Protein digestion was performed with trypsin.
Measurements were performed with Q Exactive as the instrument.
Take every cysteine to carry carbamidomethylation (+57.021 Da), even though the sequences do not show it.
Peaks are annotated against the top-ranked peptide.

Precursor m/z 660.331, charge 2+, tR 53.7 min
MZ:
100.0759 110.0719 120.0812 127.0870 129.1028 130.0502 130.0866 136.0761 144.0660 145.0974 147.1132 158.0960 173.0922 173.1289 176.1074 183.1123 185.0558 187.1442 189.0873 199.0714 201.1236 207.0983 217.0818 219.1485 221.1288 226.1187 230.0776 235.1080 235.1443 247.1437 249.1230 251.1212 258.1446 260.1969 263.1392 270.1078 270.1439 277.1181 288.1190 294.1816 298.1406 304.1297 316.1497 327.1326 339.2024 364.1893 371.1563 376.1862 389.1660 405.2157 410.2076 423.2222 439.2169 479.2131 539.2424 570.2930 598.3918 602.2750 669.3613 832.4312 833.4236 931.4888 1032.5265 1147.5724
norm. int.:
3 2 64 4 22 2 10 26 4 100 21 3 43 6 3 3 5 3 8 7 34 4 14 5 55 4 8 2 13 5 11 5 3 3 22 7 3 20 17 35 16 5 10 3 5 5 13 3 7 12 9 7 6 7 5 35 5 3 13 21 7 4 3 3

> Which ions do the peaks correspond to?
y1 147.1132 | y2 294.1816 | y3 423.2222 | y4 570.2930 | y5 669.3613 | y6 832.4312 | y7 931.4888 | y8 1032.5265 | y9 1147.5724 | b2 173.0922 | b3 288.1190 | b4 389.1660 | y1-H2O 129.1028 | y1-NH3 130.0866 | y3-H2O 405.2157 | b3-H2O 270.1078 | b4-H2O 371.1563 | a2 145.0974 | int(TV-CO) 173.1289 | int(TV-H2O) 183.1123 | int(DT-CO) 189.0873 | int(DT-H2O) 199.0714 | int(TV) 201.1236 | int(DT) 217.0818 | int(VF-CO) 219.1485 | int(VY-CO) 235.1443 | int(VF) 247.1437 | int(FE-CO) 249.1230 | int(VY) 263.1392 | int(FE) 277.1181 | int(DTV-H2O) 298.1406 | int(DTV) 316.1497 | int(TVY) 364.1893 | int(VFE) 376.1862 | int(YVF) 410.2076 | int(DTVY) 479.2131 | immonium F 120.0812 | immonium Y 136.0761

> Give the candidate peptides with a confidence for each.
TADTVYVFEFK - firm, 99%

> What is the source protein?
ATPase AAA (TPE_0958, S6A898, Treponema pedis), residues 478 to 488; number of other genes with the same peptide: 1.

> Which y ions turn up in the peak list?
y1, y2, y3, y4, y5, y6, y7, y8 and y9.